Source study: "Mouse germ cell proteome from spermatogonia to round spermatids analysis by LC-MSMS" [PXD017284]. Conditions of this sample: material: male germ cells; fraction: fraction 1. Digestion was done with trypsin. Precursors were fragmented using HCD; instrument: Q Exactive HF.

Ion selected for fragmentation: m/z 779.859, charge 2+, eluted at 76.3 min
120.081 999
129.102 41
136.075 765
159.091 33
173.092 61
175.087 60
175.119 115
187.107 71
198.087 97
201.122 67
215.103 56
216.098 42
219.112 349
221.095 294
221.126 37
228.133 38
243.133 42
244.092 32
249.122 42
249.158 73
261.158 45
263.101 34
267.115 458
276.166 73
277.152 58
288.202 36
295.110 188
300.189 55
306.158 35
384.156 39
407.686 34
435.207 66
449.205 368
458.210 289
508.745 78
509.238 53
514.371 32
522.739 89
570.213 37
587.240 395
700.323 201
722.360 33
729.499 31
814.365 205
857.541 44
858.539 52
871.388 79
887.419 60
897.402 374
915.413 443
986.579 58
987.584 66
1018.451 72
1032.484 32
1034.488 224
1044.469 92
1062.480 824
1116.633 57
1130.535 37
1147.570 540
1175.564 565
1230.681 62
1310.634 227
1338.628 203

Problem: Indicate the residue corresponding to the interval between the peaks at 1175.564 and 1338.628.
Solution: Taking the difference yields 163.064, in agreement with tyrosine (Y), residue mass 163.063.

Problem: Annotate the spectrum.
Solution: 221.10 is y2; 384.16 is y3; 587.24 is b5; 700.32 is b6; 814.37 is b7; 407.69 is b7++; 915.41 is b8; 458.21 is b8++; 1062.48 is b9; 1175.56 is b10; 1338.63 is b11; 570.21 is b5-NH3; 897.40 is b8-H2O; 449.21 is b8-H2O++; 1044.47 is b9-H2O; 522.74 is b9-H2O++; 887.42 is a8; 1034.49 is a9; 1147.57 is a10; 1310.63 is a11; 198.09 is internal NT-H2O; 216.10 is internal NT; 221.13 is internal TF-CO; 228.13 is internal IN; 249.12 is internal TF; 249.16 is internal IY-CO; 261.16 is internal FI; 267.12 is internal YM-CO; 277.15 is internal IY; 295.11 is internal YM; 120.08 is imm F; 136.08 is imm Y

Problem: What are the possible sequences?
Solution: RDEADINTFIYMA [0.99]

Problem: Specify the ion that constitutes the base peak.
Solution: m/z 120.081 is labelled imm F, which refers to the immonium ion of phenylalanine.

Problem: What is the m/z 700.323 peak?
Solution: mz=700.323; ion=b6; description=the first 6 residues (RDEADI), charge 1+

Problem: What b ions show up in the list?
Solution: b5, b6, b7, b8, b9, b10 and b11.

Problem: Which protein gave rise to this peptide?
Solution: Cullin-5 (Cul5, Q9D5V5), residues 768 to 780.